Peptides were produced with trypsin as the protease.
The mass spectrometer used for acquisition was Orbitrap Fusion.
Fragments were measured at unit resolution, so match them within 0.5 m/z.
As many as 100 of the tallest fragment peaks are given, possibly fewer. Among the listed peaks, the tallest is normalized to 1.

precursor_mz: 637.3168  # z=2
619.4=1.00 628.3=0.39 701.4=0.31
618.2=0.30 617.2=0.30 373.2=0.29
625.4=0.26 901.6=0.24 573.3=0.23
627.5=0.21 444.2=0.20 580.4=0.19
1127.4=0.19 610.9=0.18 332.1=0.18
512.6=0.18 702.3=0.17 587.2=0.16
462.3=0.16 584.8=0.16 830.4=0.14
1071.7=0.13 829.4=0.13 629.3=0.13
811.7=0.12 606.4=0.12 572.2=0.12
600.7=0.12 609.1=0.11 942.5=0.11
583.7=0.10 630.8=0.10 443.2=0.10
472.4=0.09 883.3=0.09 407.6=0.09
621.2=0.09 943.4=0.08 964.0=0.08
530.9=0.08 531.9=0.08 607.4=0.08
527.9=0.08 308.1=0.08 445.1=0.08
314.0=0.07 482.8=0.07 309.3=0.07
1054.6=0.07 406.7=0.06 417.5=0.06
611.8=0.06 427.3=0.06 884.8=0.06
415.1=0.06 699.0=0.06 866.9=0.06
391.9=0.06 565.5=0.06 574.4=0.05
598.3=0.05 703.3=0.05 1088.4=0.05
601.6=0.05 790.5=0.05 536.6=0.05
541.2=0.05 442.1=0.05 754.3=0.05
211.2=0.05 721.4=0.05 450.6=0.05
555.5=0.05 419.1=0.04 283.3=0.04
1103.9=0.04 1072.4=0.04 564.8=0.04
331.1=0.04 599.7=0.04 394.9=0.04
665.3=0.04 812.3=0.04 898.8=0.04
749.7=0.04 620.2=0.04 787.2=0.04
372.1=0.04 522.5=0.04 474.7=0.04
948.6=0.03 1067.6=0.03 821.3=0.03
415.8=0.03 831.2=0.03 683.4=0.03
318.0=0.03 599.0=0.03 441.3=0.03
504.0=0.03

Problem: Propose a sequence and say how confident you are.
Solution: TTELQEQAPEK
How sure: 0.99

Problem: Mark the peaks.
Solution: 373.2 -> y3, 444.2 -> y4, 572.2 -> y5, 701.4 -> y6, 829.4 -> y7, 942.5 -> y8, 332.1 -> b3, 573.3 -> b5, 830.4 -> b7, 901.6 -> b8, 1127.4 -> b10, 683.4 -> y6-H2O, 883.3 -> b8-H2O, 628.3 -> precursor-H2O++, 574.4 -> b5 isotope, 831.2 -> b7 isotope